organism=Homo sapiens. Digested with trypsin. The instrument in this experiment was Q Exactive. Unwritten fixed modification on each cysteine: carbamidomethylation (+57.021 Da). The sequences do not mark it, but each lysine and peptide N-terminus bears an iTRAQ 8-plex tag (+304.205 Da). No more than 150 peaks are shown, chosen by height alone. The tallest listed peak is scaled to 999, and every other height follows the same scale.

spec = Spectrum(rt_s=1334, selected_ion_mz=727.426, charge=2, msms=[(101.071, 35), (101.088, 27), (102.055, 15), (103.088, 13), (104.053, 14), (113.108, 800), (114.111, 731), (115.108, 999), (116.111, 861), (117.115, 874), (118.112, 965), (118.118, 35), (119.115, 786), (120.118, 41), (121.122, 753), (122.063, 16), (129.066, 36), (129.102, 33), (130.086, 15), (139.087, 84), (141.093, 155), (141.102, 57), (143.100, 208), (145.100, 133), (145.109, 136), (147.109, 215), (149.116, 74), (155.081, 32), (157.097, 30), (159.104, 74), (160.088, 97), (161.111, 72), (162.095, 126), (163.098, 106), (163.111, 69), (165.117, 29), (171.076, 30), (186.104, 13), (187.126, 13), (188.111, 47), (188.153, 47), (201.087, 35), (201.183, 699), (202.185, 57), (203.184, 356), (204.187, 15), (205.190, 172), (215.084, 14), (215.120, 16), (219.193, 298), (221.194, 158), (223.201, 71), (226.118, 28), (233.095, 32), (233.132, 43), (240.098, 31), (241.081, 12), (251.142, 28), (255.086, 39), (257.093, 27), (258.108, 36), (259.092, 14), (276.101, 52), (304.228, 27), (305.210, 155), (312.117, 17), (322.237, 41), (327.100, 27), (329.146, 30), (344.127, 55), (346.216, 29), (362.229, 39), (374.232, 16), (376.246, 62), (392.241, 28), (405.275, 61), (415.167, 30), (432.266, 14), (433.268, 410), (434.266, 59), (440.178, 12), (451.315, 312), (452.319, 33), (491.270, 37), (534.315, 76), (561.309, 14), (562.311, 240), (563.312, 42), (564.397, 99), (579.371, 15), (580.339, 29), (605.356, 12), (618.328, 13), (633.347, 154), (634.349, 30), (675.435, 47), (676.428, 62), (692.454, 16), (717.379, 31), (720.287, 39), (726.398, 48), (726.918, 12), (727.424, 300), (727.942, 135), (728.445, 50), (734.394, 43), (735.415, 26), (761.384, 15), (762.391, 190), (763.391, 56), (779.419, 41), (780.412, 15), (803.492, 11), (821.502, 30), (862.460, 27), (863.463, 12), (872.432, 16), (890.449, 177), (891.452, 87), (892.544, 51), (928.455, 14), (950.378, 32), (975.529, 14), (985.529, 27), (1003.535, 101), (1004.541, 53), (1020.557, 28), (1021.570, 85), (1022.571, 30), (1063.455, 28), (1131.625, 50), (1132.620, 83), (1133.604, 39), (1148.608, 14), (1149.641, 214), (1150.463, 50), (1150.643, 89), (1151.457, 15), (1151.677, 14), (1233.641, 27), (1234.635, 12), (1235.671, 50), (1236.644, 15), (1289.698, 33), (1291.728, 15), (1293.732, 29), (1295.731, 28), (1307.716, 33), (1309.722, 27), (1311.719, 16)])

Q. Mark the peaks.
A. 451.315 -> y1 +K | 564.397 -> y2 +L | 692.454 -> y3 +Q | 821.502 -> y4 +E | 892.544 -> y5 +A | 1021.570 -> y6 +E | 433.268 -> b1 +Q | 562.311 -> b2 +E | 633.347 -> b3 +A | 762.391 -> b4 +E | 890.449 -> b5 +Q | 1003.535 -> b6 +L | 675.435 -> y3-NH3 | 803.492 -> y4-H2O | 872.432 -> b5-H2O | 985.529 -> b6-H2O | 405.275 -> a1 | 534.315 -> a2 | 605.356 -> a3 | 734.394 -> a4 | 727.424 -> prec++ | 329.146 -> int. AEQ | 101.071 -> immonium Q | 102.055 -> immonium E | 305.210 -> intact tag | 113.108 -> reporter | 114.111 -> reporter | 115.108 -> reporter | 116.111 -> reporter | 117.115 -> reporter | 118.112 -> reporter | 118.118 -> reporter | 119.115 -> reporter | 120.118 -> reporter | 121.122 -> reporter | 452.319 -> y1 M+1 | 563.312 -> b2 M+1 | 634.349 -> b3 M+1 | 763.391 -> b4 M+1 | 891.452 -> b5 M+1 | 1004.541 -> b6 M+1 | 1022.571 -> y6 M+1

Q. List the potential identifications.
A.
- QEAEQLK	0.99

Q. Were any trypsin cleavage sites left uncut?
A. There are none.